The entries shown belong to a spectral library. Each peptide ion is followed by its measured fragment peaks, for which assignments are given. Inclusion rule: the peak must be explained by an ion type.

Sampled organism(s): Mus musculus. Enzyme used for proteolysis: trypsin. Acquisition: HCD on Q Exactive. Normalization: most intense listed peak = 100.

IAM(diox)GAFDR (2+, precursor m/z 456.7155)
86.097	100	imm. L/I
112.087	2	imm. R-NH3
120.081	2	imm. F
157.133	20	a2
158.092	2	y1-NH3
175.118	24	y1
185.128	14	b2
207.079	3	internal AM(diox)-CO
221.058	4	internal M(diox)G
235.074	6	internal AM(diox)
273.118	2	y2-NH3
290.145	2	y2
292.095	6	internal AM(diox)G
348.158	2	b3
363.133	2	internal AM(diox)GA
420.188	3	y3-NH3
437.214	4	y3
508.250	3	y4
548.245	1	y5-NH3
565.272	18	y5
728.301	19	y6
799.338	24	y7
Est. probability: 90%

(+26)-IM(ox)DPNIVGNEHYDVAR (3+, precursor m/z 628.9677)
175.118	31	y1
223.143	12	b2-CH4SO
246.156	11	y2
287.141	23	b2
325.186	31	internal PNI
327.129	27	internal DPN
338.170	29	b3-CH4SO
345.224	47	y3
380.690	15	y6++
402.168	53	b3
424.253	8	internal PNIV
440.213	15	internal DPNI
460.250	25	y4
530.743	16	y9++
549.266	11	b5-CH4SO
580.276	18	y10++
613.263	27	b5
623.313	52	y5
662.349	11	b6-CH4SO
726.348	19	b6
742.364	17	y13++
760.371	40	y6
889.413	13	y7
1003.458	15	y8
1043.450	10	y9-NH3
1060.478	100	y9
1159.546	63	y10
1272.633	12	y11
Est. probability: 90%